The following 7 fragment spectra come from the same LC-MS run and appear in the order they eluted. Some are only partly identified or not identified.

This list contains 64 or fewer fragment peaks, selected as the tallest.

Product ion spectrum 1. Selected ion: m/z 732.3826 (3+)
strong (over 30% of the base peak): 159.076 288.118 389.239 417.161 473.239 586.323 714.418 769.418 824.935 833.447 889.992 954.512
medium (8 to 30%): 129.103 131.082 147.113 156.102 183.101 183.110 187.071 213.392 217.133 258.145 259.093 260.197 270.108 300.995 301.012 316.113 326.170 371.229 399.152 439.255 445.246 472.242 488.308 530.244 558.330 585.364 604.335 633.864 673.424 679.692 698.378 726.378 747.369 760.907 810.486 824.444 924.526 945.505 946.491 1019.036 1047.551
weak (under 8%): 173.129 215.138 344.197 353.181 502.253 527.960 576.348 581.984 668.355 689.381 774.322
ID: TGEELQAAEDKVNHLNK[Lactyl]VK
Chance of being right: 0.75
Other contenders: TGEELQAAEDKVNHLNKVK[Lactyl] (prob. 0.10)
These differ only in where the modification sits.
Matched peaks for the leading candidate:
- y1, 147.11
- y5, 673.42
- y6, 810.49
- y7, 924.53
- y9++, 576.35
- y10++, 633.86
- y11++, 698.38
- y13++, 769.42
- y14++, 833.45
- y15++, 889.99
- y16++, 954.51
- y17++, 1019.04
- y17+++, 679.69
- y18++, 1047.55
- b2, 159.08
- b3, 288.12
- b4, 417.16
- b5, 530.24
- y1-H2O, 129.10
- y3-NH3++, 215.14
- y11-H2O++, 689.38
- y13-NH3++, 760.91
- y14-H2O++, 824.44
- y14-NH3++, 824.94
- y16-H2O++, 945.51
- b3-H2O, 270.11
- b4-H2O, 399.15
- a2, 131.08
- a5, 502.25
- precursor-H2O+++, 726.38
- internal GE, 187.07
- internal EE, 259.09
- internal GEE, 316.11
- internal EDKV, 472.24

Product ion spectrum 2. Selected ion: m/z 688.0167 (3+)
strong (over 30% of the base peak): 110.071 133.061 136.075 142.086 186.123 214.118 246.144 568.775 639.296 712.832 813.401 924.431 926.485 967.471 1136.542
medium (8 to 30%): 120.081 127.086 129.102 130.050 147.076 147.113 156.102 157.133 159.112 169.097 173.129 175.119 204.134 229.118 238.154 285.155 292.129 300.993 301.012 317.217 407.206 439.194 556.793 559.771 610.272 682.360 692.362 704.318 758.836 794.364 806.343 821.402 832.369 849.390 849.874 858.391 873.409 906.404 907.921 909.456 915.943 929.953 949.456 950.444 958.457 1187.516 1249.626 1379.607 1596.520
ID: ATDKTFEEK[hydroxyisobutyryl]LMNNHLGK
Chance of being right: 0.40
Matched peaks:
- y1, 147.11
- y2, 204.13
- y3, 317.22
- y3++, 159.11
- y6, 682.36
- y7, 813.40
- y7++, 407.21
- y8, 926.49
- b9, 1136.54
- b9++, 568.78
- b10, 1249.63
- b14++, 873.41
- b15++, 929.95
- b16++, 958.46
- y1-H2O, 129.10
- y2-H2O, 186.12
- y8-NH3, 909.46
- b9-H2O++, 559.77
- b16-H2O++, 949.46
- Imm-H, 110.07
- Imm-F, 120.08

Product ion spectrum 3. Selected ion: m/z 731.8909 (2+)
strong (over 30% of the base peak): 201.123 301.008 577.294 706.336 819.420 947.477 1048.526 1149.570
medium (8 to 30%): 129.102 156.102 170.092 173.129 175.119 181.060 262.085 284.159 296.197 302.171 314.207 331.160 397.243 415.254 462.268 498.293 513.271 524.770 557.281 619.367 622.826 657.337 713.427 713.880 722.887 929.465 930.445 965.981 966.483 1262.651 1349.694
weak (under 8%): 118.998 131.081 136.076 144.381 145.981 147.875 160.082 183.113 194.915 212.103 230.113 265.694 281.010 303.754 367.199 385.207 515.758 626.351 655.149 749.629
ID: ISLTTQLEDTK[Carboxymethyl]R
Chance of being right: 0.75
Matched peaks:
- y1, 175.12
- y3, 462.27
- y4, 577.29
- y5, 706.34
- y6, 819.42
- y7, 947.48
- y8, 1048.53
- y8++, 524.77
- y9, 1149.57
- y10, 1262.65
- y11, 1349.69
- b2, 201.12
- b3, 314.21
- b4, 415.25
- y7-H2O, 929.47
- y7-NH3, 930.45
- y8-H2O++, 515.76
- y10-H2O++, 622.83
- b2-H2O, 183.11
- b3-H2O, 296.20
- b4-H2O, 397.24
- b5-H2O, 498.29
- b6-H2O, 626.35
- a2, 173.13
- precursor-H2O++, 722.89
- internal TQ-H2O, 212.10
- internal TQ, 230.11
- internal SLT-H2O, 284.16
- internal SLT, 302.17
- internal TTQ, 331.16

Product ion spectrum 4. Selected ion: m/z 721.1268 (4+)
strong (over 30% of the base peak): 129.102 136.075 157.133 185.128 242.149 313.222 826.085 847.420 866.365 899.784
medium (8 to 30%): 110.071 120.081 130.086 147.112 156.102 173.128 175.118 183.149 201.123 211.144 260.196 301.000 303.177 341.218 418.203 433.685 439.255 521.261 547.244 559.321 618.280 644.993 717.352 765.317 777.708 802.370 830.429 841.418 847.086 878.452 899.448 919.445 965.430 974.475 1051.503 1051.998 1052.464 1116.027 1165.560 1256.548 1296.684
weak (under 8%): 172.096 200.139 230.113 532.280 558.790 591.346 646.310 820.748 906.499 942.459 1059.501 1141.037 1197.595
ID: ALGVPLVEHQTDLMK[hydroxyisobutyryl]GEHM[Oxidation]TPAYLK isolated at M+1
Chance of being right: 0.25
Other contenders: ALGVPLVEHQTDLM[Oxidation]K[hydroxyisobutyryl]GEHMTPAYLK isolated at M+1 (prob. 0.15)
These differ only in where the modification sits.
Matched peaks for the leading candidate:
- y1, 147.11
- y2, 260.20
- y5, 591.35
- y17++, 1051.50
- y18++, 1116.03
- y19++, 1165.56
- y21+++, 847.42
- y23+++, 899.45
- b2, 185.13
- b3, 242.15
- b4, 341.22
- y1-H2O, 129.10
- y1-NH3, 130.09
- a2, 157.13
- a4, 313.22
- internal PLVE, 439.26
- Imm-H, 110.07
- Imm-Y, 136.08
- y23+++ iso1, 899.78
- y17++ iso1, 1052.00

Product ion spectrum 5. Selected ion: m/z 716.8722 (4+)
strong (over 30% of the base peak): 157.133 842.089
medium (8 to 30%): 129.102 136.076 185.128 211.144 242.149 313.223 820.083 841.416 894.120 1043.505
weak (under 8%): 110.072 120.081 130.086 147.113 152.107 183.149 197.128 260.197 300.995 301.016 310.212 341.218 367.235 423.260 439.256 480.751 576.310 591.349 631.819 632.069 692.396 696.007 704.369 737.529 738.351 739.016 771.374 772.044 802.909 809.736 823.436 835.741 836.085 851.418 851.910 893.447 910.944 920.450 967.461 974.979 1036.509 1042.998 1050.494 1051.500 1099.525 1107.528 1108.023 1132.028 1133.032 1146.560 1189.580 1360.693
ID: ALGVPLVEHQTDLMK[hydroxyisobutyryl]GEHMTPAYLK
Chance of being right: 0.90
Chemical formula: C128H206N32O38S2
Error: -0.5 ppm
Matched peaks:
- y1, 147.11
- y2, 260.20
- y3, 423.26
- y5, 591.35
- y6, 692.40
- y7, 823.44
- y8++, 480.75
- y10, 1146.56
- y11, 1360.69
- y13++, 802.91
- y15++, 910.94
- y16++, 974.98
- y17++, 1043.51
- y17+++, 696.01
- y18++, 1108.02
- y18+++, 739.02
- y19+++, 772.04
- y20+++, 809.74
- y21+++, 842.09
- y23+++, 894.12
- b2, 185.13
- b3, 242.15
- b4, 341.22
- y1-H2O, 129.10
- y1-NH3, 130.09
- y14-H2O++, 851.42
- y14-NH3++, 851.91
- a2, 157.13
- a4, 313.22
- internal PL-CO, 183.15
- internal VP, 197.13
- internal PL, 211.14
- internal VPL, 310.21
- internal LGVP, 367.24
- internal PLVE, 439.26
- internal PLVEH, 576.31
- internal PLVEHQ, 704.37
- Imm-H, 110.07
- Imm-Y, 136.08

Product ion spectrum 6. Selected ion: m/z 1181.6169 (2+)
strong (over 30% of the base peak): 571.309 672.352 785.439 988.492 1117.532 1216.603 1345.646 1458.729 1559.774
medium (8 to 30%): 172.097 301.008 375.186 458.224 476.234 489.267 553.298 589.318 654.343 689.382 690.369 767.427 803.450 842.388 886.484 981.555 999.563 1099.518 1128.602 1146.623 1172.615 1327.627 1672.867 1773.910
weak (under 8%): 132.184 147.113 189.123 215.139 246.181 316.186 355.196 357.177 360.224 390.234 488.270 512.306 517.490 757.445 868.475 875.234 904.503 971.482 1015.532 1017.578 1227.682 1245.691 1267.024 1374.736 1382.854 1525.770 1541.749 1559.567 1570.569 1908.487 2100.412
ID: TLTGK[hydroxyisobutyryl]TITLEVEPSDSIENVK isolated at M+2
Chance of being right: 0.90
Chemical formula: C102H174N24O39
Matched peaks:
- y1, 147.11
- y2, 246.18
- y3, 360.22
- y4, 489.27
- y6, 689.38
- y9, 988.49
- y10, 1117.53
- y11, 1216.60
- y12, 1345.65
- y13, 1458.73
- y14, 1559.77
- y15, 1672.87
- y16, 1773.91
- b2, 215.14
- b3, 316.19
- y6-NH3, 672.35
- y10-H2O, 1099.52
- y12-H2O, 1327.63
- b4-H2O, 355.20
- internal IEN, 357.18

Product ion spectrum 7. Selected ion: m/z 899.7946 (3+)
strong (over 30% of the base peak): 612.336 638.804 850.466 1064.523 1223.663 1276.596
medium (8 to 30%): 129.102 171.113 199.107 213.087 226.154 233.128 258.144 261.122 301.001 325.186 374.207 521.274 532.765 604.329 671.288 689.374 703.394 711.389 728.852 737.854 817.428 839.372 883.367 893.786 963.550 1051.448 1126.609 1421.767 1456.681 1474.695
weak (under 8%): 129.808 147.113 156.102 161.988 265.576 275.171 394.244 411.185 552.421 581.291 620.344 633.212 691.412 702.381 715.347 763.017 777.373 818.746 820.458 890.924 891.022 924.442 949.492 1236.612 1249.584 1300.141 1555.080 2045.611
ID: PKPAPK[Lactyl]EEDPDPTPYLFVSLEQK
Chance of being right: 0.90
Chemical formula: C124H189N27O40
Error: +1.3 ppm
Matched peaks:
- y1, 147.11
- y2, 275.17
- y5, 604.33
- y6, 703.39
- y7, 850.47
- y8, 963.55
- y9, 1126.61
- y10, 1223.66
- y10++, 612.34
- y12, 1421.77
- y12++, 711.39
- y14++, 817.43
- y21++, 1236.61
- b2, 226.15
- b4, 394.24
- b6, 691.41
- b7, 820.46
- b8, 949.49
- b9, 1064.52
- b9++, 532.77
- b10++, 581.29
- b11, 1276.60
- b11++, 638.80
- b13, 1474.70
- b13++, 737.85
- y1-H2O, 129.10
- y2-NH3, 258.14
- y12-H2O++, 702.38
- b13-H2O, 1456.68
- b13-H2O++, 728.85
- b14-H2O++, 777.37
- precursor-H2O+++, 893.79
- internal PT-CO, 171.11
- internal PT, 199.11
- internal DP, 213.09
- internal PY-CO, 233.13
- internal PY, 261.12
- internal PYL, 374.21
- internal PDPT, 411.19
- internal PYLF, 521.27
- internal PYLFV, 620.34
- internal PK[Lactyl]EED, 671.29

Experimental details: Species sampled: Frankliniella sp. BIOUG14947-G11. Whole thrips ground in liquid nitrogen, urea lysis, TCA precipitation, trypsin digestion, anti-L-lactyllysine antibody immunoaffinity enrichment; nanoLC reversed-phase C18, 60 min gradient, Orbitrap data-dependent MS/MS (HCD). Experimental condition: material: whole insect; extract: anti-lactyllysine immunoaffinity enrichment. Protease: trypsin. Instrument used: Q Exactive HF. Fragmentation used: HCD.